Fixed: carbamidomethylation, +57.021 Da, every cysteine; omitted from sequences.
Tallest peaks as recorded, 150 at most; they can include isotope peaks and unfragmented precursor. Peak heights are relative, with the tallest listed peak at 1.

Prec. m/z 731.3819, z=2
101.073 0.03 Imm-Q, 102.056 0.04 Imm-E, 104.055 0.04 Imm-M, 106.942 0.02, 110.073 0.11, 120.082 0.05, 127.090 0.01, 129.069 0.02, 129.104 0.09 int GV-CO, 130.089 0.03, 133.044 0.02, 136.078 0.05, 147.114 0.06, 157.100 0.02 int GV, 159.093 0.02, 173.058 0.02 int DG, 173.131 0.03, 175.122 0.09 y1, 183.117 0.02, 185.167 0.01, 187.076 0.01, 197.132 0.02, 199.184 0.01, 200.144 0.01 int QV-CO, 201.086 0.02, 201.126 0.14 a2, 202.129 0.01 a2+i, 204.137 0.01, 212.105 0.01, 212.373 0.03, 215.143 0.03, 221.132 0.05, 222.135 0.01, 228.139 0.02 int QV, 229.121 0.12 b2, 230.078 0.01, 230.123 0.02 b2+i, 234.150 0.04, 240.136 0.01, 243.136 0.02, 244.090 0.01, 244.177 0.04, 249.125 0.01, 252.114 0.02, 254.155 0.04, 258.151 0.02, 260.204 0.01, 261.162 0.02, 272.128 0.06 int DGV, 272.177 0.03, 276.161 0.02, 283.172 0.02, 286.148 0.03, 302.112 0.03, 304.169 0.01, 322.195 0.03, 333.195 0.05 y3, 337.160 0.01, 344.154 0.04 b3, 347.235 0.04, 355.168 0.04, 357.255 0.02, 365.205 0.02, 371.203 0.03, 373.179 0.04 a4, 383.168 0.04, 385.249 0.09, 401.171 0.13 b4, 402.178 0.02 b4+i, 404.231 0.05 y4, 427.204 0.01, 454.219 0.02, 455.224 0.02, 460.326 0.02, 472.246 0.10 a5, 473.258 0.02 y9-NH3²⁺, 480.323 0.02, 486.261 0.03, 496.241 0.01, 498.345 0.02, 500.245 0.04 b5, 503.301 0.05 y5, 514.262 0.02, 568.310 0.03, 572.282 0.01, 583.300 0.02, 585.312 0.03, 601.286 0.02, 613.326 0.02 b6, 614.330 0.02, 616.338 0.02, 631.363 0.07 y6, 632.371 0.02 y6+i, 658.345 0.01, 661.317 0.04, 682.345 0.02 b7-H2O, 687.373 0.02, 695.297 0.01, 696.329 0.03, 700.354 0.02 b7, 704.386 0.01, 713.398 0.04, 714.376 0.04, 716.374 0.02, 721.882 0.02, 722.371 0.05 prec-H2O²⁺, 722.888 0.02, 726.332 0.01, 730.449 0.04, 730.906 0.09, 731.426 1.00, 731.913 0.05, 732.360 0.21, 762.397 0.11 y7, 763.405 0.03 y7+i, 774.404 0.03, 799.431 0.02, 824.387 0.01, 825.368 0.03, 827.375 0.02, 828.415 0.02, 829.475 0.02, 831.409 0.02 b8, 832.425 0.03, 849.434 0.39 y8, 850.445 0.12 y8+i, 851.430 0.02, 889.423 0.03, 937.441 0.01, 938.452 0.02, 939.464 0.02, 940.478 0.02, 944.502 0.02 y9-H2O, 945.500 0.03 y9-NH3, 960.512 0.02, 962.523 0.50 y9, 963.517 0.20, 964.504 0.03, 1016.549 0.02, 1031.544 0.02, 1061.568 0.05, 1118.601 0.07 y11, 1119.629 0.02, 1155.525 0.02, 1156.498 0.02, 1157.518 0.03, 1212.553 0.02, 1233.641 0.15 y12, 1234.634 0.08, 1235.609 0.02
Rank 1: VEDGVLSMQVASAR
Certainty: 0.99
Other possibilities: none close
Modified residues: none | Elemental formula: C60H104N18O22S | Intensity explained: 41% | Protein: Cytoskeleton-associated protein 4 (CKAP4, Q07065) | Specificity: one end was not made by the enzyme | Order not fixed by the main ion series: V1-E2, S12-A13

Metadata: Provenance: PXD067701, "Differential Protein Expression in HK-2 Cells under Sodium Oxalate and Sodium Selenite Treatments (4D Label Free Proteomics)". The sample was taken from Homo sapiens. The sample: strain: HK-2; material: cells. Digest: trypsin. Mass spectrometer Q Exactive, fragmentation HCD.